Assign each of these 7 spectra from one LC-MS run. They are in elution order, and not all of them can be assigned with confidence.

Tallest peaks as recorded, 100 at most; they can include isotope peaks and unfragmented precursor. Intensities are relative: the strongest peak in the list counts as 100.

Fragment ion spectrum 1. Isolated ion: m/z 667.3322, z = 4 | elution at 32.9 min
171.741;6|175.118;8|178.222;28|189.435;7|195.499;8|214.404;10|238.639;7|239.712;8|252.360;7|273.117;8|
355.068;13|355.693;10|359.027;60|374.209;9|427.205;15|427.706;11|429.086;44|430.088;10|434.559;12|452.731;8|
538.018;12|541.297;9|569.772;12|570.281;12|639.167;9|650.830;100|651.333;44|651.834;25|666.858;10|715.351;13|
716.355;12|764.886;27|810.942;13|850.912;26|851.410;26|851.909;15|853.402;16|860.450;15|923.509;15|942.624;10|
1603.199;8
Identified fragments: 175.12 [y1]; 427.21 [b8++]; 427.71 [b8++ isotope]; 452.73 [y8++]; 569.77 [b11++]; 570.28 [b5]; 650.83 [y12++]; 651.33 [y12++ isotope]; 651.83 [y12++ 2nd isotope]; 715.35 [y13++]; 764.89 [y14++]; 850.91 [y16++]; 851.41 [y16++ isotope]; 851.91 [y16++ 2nd isotope]; 853.40 [b8]
What it could be:
* [Carbamidomethyl]-PAKTDPADLGDVEPLADDTASQARR, 0.25
* PAK[Carbamidomethyl]TDPADLGDVEPLADDTASQARR, 0.10
The fragments leave the site open.

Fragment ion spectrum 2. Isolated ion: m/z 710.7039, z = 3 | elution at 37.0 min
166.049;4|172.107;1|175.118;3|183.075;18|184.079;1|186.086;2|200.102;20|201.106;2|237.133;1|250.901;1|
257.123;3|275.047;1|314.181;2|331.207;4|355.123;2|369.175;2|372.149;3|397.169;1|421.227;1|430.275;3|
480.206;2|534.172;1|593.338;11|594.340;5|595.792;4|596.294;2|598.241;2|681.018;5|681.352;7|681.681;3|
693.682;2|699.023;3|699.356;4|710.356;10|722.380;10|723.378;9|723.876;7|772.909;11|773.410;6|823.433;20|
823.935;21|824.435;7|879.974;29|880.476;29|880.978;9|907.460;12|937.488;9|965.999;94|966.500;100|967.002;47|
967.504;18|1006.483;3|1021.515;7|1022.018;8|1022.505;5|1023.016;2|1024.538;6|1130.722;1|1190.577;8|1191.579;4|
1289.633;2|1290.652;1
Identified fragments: 172.11 [a2]; 175.12 [y1]; 183.08 [b2-NH3]; 184.08 [b2-NH3 isotope]; 186.09 [QG internal]; 200.10 [b2]; 201.11 [b2 isotope]; 257.12 [b3]; 314.18 [y3-NH3]; 331.21 [y3]; 355.12 [b4-NH3]; 372.15 [b4]; 421.23 [b8++]; 430.28 [y4]; 593.34 [y5]; 594.34 [y5 isotope]; 595.79 [y11++]; 596.29 [y11++ isotope]; 598.24 [PADNAE internal]; 722.38 [y6]; 723.38 [y6 isotope]; 772.91 [y14++]; 773.41 [y14++ isotope]; 823.43 [y15++]; 823.94 [y15++ isotope]; 824.44 [y15++ 2nd isotope]; 879.97 [y16++]; 880.48 [y16++ isotope]; 880.98 [y16++ 2nd isotope]; 907.46 [y8]; 937.49 [y17++]; 966.00 [y18++]; 966.50 [y18++ isotope]; 967.00 [y18++ 2nd isotope]; 967.50 [y18++ 3rd isotope]; 1021.52 [y19-NH3++]; 1022.02 [y19-NH3++ isotope]; 1190.58 [y11]; 1191.58 [y11 isotope]; 1289.63 [y12]
What it could be:
* AQGDLTVRVPADNAEYVGVR, 0.99
Mods: none
Precursor error: +1.6 ppm
Bond coverage: 13 of 19
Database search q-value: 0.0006
Species: Mycolicibacterium smegmatis

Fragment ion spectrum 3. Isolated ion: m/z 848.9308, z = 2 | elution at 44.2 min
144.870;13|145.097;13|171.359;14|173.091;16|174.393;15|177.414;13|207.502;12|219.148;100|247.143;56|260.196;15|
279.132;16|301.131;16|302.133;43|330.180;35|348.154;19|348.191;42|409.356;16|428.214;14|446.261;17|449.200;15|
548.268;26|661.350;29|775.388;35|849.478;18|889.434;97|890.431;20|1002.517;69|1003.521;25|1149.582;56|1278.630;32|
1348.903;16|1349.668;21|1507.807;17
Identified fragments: 145.10 [TA-CO internal]; 173.09 [TA internal]; 219.15 [a2]; 247.14 [b2]; 260.20 [y2]; 302.13 [TAE internal]; 330.18 [b3-H2O]; 348.15 [AEF internal]; 348.19 [b3]; 446.26 [y4]; 449.20 [TAEF internal]; 548.27 [b5]; 661.35 [y6]; 775.39 [y7]; 889.43 [y8]; 890.43 [y8 isotope]; 1002.52 [y9]; 1003.52 [y9 isotope]; 1149.58 [y10]; 1278.63 [y11]; 1349.67 [y12]
What it could be:
* FVTAEFINNNTGEIK, 0.99
Mods: none
Precursor error: +0.1 ppm
Bond coverage: 10 of 14
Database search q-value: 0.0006
Species: Mycolicibacterium smegmatis

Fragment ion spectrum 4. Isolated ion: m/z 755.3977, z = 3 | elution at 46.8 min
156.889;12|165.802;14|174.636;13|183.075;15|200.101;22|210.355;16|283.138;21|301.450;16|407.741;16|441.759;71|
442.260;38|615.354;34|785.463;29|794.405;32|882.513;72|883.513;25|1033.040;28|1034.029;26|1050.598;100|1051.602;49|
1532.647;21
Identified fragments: 183.08 [b2-NH3]; 200.10 [b2]; 441.76 [y10++]; 442.26 [y10++ isotope]; 615.35 [y7]; 785.46 [y9]; 882.51 [y10]; 883.51 [y10 isotope]; 1033.04 [y22++]; 1050.60 [y12]; 1051.60 [y12 isotope]
What it could be:
* AQSFADGVHTSIPAPGLGALGAAR, 0.60

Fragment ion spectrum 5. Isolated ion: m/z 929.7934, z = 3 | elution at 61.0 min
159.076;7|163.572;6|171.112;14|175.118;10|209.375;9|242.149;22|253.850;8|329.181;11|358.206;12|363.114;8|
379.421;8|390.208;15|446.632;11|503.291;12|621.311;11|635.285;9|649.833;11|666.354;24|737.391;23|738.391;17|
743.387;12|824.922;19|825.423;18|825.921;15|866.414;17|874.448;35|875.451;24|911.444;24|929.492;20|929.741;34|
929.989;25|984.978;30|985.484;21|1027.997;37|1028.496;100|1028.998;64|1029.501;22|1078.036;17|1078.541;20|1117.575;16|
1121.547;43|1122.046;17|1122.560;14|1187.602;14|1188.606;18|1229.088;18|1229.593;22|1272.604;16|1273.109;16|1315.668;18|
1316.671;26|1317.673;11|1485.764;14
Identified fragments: 159.08 [AS internal]; 171.11 [b2]; 175.12 [y1]; 242.15 [b3]; 329.18 [b4]; 390.21 [y3]; 503.29 [y4]; 666.35 [y5]; 737.39 [y6]; 738.39 [y6 isotope]; 743.39 [y13++]; 824.92 [y14++]; 825.42 [y14++ isotope]; 825.92 [y14++ 2nd isotope]; 874.45 [y7]; 875.45 [y7 isotope]; 1028.00 [y18++]; 1028.50 [y18++ isotope]; 1029.00 [y18++ 2nd isotope]; 1029.50 [y18++ 3rd isotope]; 1187.60 [y10]; 1188.61 [y10 isotope]; 1315.67 [y11]; 1316.67 [y11 isotope]; 1317.67 [y11 2nd isotope]; 1485.76 [y13]
What it could be:
* GIASGGTSVSFGDYGIQALEHAYITNR isolated at M+3, 0.95
Mods: none
Bond coverage: 14 of 26
Species: Mycolicibacterium smegmatis

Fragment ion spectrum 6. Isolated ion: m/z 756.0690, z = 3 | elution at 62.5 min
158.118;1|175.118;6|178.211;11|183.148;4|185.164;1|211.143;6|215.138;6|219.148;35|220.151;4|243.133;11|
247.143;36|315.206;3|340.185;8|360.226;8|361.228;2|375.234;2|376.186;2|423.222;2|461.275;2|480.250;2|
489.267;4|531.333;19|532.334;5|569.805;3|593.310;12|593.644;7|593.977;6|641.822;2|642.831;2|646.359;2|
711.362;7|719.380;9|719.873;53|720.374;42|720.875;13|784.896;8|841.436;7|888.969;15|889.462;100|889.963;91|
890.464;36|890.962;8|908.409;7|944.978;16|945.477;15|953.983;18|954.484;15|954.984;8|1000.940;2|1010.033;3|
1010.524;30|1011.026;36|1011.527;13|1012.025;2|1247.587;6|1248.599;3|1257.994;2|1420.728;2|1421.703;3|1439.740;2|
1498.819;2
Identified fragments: 175.12 [y1]; 183.15 [PL-CO internal]; 211.14 [PL internal]; 215.14 [TL internal]; 219.15 [a2]; 220.15 [a2 isotope]; 243.13 [IE internal]; 247.14 [b2]; 340.19 [IEP internal]; 360.23 [b3]; 361.23 [b3 isotope]; 461.28 [a4]; 489.27 [b4]; 531.33 [y4]; 532.33 [y4 isotope]; 646.36 [y5]; 711.36 [y13-NH3++]; 719.87 [y13++]; 720.37 [y13++ isotope]; 720.88 [y13++ 2nd isotope]; 889.46 [y16++]; 889.96 [y16++ isotope]; 890.46 [y16++ 2nd isotope]; 890.96 [y16++ 3rd isotope]; 944.98 [y17-H2O++]; 945.48 [y17-H2O++ isotope]; 953.98 [y17++]; 954.48 [y17++ isotope]; 954.98 [y17++ 2nd isotope]; 1010.52 [y18++]; 1011.03 [y18++ isotope]; 1011.53 [y18++ 2nd isotope]; 1012.03 [y18++ 3rd isotope]; 1420.73 [y13-H2O]; 1421.70 [y13-NH3]
What it could be:
* FVIEPLEPGFGYTLGN[Deamidated]SLRR, 0.90
Mods: deamidation on N16
Precursor error: +2.6 ppm
Bond coverage: 7 of 19
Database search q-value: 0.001
Species: Mycolicibacterium smegmatis

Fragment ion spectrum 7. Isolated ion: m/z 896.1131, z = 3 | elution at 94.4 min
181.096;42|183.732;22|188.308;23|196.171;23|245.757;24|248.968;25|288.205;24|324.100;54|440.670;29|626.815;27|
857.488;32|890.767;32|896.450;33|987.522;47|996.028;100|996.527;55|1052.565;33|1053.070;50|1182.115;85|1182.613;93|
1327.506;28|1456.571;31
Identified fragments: no assignments
What it could be: no peptide assigned

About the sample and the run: Species sampled: Mycolicibacterium smegmatis. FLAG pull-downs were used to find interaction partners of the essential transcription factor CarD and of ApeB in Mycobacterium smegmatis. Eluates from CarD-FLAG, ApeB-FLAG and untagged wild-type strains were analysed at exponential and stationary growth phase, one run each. Experimental condition: material: cells; genotype: CarD-FLAG; treatment: anhydrotetracycline induction; dose: 1 ng/mL anhydrotetracycline; time: exponential phase (6 h); medium: Middlebrook 7H9 with 0.2% glycerol and 0.05% Tween 80; extract: anti-FLAG immunoprecipitation eluate. Digestion of the proteins employed trypsin. How were the spectra acquired? On Orbitrap Fusion Lumos, using HCD.